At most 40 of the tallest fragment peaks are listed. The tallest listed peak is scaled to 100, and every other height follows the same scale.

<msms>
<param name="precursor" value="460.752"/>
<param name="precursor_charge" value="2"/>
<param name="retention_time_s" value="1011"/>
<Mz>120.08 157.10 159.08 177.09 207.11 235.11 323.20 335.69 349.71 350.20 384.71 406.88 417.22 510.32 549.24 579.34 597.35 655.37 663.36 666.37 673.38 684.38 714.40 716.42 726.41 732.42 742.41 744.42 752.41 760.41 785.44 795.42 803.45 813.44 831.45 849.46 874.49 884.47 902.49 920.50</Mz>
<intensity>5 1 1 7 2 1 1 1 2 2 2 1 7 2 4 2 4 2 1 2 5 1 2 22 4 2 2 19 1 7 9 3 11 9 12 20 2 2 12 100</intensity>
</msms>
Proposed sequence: APRKGSFSA
Match confidence: firm, 99%
PTMs: none; Elemental formula: C40H65N13O12; Monoisotopic mass: 919.4876 Da; Bond coverage: 6 of 8; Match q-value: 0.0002; Source protein: Cullin-4A (CUL4A, Q13619); Location: 5-13
Matched peaks: 120.08 (F immonium) | 159.08 (y2-18) | 177.09 (y2) | 510.32 (b5) | 579.34 (b6-18) | 597.35 (b6) | 673.38 (int PRKGSF) | 716.42 (a7) | 726.41 (b7-18) | 744.42 (b7) | 752.41 (y7) | 803.45 (a8) | 813.44 (b8-18) | 831.45 (b8) | 849.46 (y8) | 920.50 (parent)

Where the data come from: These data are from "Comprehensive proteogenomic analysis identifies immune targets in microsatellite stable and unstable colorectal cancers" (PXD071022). Biological source: Homo sapiens. The workflow contained no protease digestion step. The spectra were recorded on Orbitrap Ascend.